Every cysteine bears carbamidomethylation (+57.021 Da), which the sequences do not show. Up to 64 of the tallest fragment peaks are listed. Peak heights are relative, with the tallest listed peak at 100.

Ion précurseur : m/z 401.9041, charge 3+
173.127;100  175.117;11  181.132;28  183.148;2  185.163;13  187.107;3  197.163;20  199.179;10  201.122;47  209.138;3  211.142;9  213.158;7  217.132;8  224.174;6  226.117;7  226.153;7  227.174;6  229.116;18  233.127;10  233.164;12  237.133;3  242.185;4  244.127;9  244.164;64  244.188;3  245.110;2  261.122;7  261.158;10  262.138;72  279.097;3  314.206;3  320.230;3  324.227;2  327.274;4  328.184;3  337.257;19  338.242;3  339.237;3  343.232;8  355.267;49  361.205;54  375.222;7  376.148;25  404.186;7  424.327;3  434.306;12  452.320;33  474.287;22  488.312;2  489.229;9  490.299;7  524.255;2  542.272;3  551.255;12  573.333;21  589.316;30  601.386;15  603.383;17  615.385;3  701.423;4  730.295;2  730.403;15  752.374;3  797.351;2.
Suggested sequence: KLLPYDIVDK, firm
PTMs: none
Chemical formula: C57H94N12O16
Precursor mass error: -0.5 ppm
Backbone bonds with an ion: 7 of 9
Matched peaks: 262.138 (y2), 361.205 (y3), 355.267 (b3), 452.320 (b4), 589.316 (y5), 376.148 (int(PYD)), 474.287 (y4), 337.257 (b3-H2O), 730.403 (b6), 434.306 (b4-H2O), 244.127 (y2-H2O), 489.229 (int(LPYD)), 224.174 (b2-H2O), 327.274 (a3), 242.185 (b2), 615.385 (b5), 752.374 (y6), 328.184 (int(DIV)), 338.242 (b3-NH3), 424.327 (a4), 245.110 (y2-NH3), 324.227 (int(LLP))

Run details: Proteins were cut into peptides with trypsin. Which instrument? Q Exactive.